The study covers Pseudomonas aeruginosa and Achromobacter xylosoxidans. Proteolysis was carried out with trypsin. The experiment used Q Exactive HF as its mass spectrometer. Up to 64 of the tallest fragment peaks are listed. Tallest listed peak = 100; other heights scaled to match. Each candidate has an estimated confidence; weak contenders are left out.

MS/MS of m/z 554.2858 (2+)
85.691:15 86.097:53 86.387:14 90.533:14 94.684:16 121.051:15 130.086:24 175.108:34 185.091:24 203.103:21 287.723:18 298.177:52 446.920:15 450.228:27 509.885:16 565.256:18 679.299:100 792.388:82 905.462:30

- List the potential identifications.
  TTLLNDTSSR - 0.99

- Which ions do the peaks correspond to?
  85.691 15 ?
86.097 53 Imm-L/I
86.387 14 ?
90.533 14 ?
94.684 16 ?
121.051 15 ?
130.086 24 ?
175.108 34 a(2)
185.091 24 b(2)-H2O
203.103 21 b(2)
287.723 18 ?
298.177 52 b(3)-H2O
446.920 15 ?
450.228 27 y(4)
509.885 16 ?
565.256 18 y(5)
679.299 100 y(6)
792.388 82 y(7)
905.462 30 y(8)